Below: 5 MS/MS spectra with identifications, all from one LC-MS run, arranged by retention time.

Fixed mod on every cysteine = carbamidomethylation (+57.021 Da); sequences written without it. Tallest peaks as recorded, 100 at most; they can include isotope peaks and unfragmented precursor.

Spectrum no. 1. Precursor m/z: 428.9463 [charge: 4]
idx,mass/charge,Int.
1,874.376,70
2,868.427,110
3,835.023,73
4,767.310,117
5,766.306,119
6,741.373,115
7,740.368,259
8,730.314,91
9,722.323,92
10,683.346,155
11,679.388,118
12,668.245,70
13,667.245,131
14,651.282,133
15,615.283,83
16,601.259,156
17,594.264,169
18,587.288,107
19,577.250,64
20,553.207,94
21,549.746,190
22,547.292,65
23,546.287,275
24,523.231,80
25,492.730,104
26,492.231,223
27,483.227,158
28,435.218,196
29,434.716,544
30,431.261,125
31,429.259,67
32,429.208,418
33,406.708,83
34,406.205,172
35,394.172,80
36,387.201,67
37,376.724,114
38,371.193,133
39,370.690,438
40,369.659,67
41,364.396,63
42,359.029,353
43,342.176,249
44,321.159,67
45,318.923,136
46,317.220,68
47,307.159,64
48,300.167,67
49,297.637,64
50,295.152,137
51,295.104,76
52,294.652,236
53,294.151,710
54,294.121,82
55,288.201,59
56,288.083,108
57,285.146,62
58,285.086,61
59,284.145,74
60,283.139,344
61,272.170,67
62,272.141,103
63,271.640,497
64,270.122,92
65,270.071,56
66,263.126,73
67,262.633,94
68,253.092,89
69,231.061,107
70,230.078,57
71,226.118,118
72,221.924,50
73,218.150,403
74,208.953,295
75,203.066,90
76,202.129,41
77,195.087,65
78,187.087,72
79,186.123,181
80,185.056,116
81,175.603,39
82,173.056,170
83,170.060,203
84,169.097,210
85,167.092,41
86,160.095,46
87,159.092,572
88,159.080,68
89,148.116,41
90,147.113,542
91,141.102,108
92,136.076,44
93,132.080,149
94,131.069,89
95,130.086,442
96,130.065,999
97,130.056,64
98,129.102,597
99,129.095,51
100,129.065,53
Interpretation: GGKQWDDGADHDNVAK (confidence 90%)
Mods: none | Formula: C71H105N23O27 | Calculated monoisotopic mass: 1711.7550 Da | Explained intensity: 24% | Bond coverage: 7 of 15 | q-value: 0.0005 | Stretches of unproven order: G1-D7, G8-D10
Fragment ions:
- y1-H2O+, 129.10
- y1-NH3+, 130.09
- y1+, 147.11
- y1+ iso1, 148.12
- imm W, 159.09
- imm W iso1, 160.10
- y2+, 218.15
- b3-NH3+, 226.12
- internal DDG, 288.08
- y3+, 317.22
- y6++, 342.18
- b7++, 394.17
- y4+, 431.26
- y5+, 546.29
- y5+ iso1, 547.29
- y6+, 683.35

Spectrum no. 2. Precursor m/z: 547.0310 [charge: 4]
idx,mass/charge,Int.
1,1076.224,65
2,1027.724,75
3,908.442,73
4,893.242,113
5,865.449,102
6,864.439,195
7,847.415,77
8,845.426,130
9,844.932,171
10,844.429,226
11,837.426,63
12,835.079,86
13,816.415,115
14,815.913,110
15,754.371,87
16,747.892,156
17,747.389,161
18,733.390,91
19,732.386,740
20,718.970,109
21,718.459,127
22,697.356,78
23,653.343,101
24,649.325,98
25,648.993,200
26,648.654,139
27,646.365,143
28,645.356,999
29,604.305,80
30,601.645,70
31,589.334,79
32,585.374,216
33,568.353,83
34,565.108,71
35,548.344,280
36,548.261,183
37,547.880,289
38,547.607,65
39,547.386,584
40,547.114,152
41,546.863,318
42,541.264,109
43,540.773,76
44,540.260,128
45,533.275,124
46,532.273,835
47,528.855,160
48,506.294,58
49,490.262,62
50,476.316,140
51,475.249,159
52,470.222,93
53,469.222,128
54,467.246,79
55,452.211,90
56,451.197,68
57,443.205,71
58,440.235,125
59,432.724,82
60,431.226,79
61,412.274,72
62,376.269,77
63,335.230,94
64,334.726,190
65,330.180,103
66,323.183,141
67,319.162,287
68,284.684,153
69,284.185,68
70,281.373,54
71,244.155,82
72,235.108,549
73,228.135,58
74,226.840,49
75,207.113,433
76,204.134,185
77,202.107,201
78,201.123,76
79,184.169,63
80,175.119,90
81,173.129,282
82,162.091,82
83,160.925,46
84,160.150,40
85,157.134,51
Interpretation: GAIGAQGHFRPTQPNLAYMR (confidence 90%)
Mods: none | Formula: C96H149N31O26S | Calculated monoisotopic mass: 2184.1011 Da | Explained intensity: 18% | Bond coverage: 9 of 19 | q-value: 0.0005 | Stretches of unproven order: G1-I3, G4-Q6, F9-Q13, P14-N15, Y18-M19
Fragment ions:
- y1+, 175.12
- y7++, 432.72
- y3+, 469.22
- y4+, 540.26
- y17+++, 648.65
- y17+++ iso1, 648.99
- y17+++ iso2, 649.33
- y5+, 653.34
- y12++, 747.39
- y12++ iso1, 747.89
- y13++, 815.91
- y13++ iso1, 816.42
- y14++, 844.43
- y14++ iso1, 844.93
- y14++ iso2, 845.43
- y7-NH3+, 847.42
- y7+, 864.44
- y7+ iso1, 865.45

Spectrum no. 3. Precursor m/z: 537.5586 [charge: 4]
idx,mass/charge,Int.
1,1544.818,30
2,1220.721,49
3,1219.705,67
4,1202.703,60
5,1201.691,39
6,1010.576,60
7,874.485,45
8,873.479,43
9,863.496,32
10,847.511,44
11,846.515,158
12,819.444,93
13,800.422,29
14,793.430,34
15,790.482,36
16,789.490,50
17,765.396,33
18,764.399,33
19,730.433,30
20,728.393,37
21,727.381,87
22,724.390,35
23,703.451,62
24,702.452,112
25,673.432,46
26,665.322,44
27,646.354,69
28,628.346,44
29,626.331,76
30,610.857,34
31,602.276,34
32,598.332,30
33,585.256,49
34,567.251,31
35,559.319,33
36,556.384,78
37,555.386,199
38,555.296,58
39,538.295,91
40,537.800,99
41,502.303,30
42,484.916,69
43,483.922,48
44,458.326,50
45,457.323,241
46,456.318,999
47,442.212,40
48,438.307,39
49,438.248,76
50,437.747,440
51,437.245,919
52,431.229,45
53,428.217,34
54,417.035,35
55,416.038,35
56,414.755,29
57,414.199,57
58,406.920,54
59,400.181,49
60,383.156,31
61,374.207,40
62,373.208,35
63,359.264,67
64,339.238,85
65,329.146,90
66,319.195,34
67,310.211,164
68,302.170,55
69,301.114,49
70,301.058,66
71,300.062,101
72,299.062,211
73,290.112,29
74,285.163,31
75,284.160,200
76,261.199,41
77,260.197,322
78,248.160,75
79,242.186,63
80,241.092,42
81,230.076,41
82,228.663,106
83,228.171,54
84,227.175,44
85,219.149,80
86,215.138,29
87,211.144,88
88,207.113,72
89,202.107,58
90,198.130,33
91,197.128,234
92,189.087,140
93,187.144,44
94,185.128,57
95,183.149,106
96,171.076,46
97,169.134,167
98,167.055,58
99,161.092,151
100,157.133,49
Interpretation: STLANDVVKPIYGSFVPVLK (confidence 99%)
Mods: none | Formula: C101H163N23O28 | Calculated monoisotopic mass: 2146.2038 Da | Explained intensity: 46% | Bond coverage: 13 of 19 | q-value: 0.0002 | Stretches of unproven order: S1-T2, N5-D6, P10-Y12, L19-K20
Fragment ions:
- a2+, 161.09
- b2-H2O+, 171.08
- b2+, 189.09
- y4++, 228.66
- y2-H2O+, 242.19
- y2+, 260.20
- y2+ iso1, 261.20
- b3-H2O+, 284.16
- b3-H2O+ iso1, 285.16
- internal AND, 301.11
- b3+, 302.17
- internal PVL, 310.21
- internal NDV, 329.15
- internal KPI, 339.24
- y3+, 359.26
- b4+, 373.21
- internal PIY, 374.21
- internal ANDV, 400.18
- internal LAND, 414.20
- y8-H2O++, 414.76
- internal NDVV, 428.22
- internal PIYG, 431.23
- y4-H2O+, 438.31
- y4+, 456.32
- y4+ iso1, 457.32
- y4+ iso2, 458.33
- internal KPIY, 502.30
- y5+, 555.39
- y5+ iso1, 556.38
- b6-NH3+, 585.26
- b6+, 602.28
- y6+, 702.45
- y6+ iso1, 703.45
- y7+, 789.49
- b8+, 800.42
- y8+, 846.52
- y8+ iso1, 847.51
- y11-H2O+, 1201.69
- y11+, 1219.71

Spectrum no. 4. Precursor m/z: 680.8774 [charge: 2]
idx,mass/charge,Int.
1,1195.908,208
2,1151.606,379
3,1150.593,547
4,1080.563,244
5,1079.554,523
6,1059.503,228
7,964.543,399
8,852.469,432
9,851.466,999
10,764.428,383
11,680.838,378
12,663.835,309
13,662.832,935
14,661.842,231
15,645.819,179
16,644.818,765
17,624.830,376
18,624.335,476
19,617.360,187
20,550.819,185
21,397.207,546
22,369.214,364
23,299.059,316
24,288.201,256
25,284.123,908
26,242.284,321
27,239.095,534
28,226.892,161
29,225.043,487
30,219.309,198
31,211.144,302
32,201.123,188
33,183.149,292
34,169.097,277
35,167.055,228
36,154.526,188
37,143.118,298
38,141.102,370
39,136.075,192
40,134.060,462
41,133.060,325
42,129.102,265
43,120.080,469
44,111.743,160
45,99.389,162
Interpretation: LPADISFLSELR (confidence 99%)
Mods: none | Formula: C62H101N15O19 | Calculated monoisotopic mass: 1359.7398 Da | Explained intensity: 46% | Bond coverage: 8 of 11 | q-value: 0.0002 | Stretches of unproven order: L8-E10, L11-R12
Fragment ions:
- imm F, 120.08
- a2+, 183.15
- b2+, 211.14
- internal PAD, 284.12
- y2+, 288.20
- a4+, 369.21
- b4+, 397.21
- y5+, 617.36
- y11++, 624.34
- y6+, 764.43
- y7+, 851.47
- y7+ iso1, 852.47
- y8+, 964.54
- y9+, 1079.55
- y9+ iso1, 1080.56
- y10+, 1150.59
- y10+ iso1, 1151.61

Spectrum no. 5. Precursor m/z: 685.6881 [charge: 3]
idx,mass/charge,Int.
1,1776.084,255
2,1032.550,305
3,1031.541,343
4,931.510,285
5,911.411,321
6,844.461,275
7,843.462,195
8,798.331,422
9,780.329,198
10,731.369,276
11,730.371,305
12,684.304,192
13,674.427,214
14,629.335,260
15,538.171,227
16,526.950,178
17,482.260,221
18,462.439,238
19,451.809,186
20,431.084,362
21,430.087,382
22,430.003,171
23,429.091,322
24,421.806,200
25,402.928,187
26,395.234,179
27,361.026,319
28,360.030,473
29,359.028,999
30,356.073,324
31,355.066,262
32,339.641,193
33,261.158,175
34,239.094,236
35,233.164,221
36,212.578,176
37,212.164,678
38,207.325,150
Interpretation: IFGYDSDIITSITFSTFK (confidence 90%)
Mods: none | Formula: C97H143N19O30 | Calculated monoisotopic mass: 2054.0248 Da | Explained intensity: 31% | Bond coverage: 9 of 17 | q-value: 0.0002 | Stretches of unproven order: I1-F2, G3-D7, T10-S11, T16-K18
Fragment ions:
- a2+, 233.16
- b2+, 261.16
- y3+, 395.23
- y4+, 482.26
- y5+, 629.34
- y6+, 730.37
- y6+ iso1, 731.37
- b7-H2O+, 780.33
- b7+, 798.33
- y7+, 843.46
- b8+, 911.41
- y9+, 1031.54
- y9+ iso1, 1032.55

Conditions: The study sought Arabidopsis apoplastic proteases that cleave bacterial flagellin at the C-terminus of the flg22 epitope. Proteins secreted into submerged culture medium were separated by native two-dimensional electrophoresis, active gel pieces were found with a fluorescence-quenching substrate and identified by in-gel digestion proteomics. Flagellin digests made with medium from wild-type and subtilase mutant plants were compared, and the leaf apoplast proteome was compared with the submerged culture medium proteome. Sample details: organism: Arabidopsis thaliana; strain: Columbia; material: native 2D gel piece of submerged culture medium; genotype: wild type; medium: B5 liquid medium with 1% sucrose; extract: in-gel Lys-C/trypsin digest. For digestion, trypsin was used. Fragmentation: HCD; instrument: Q Exactive.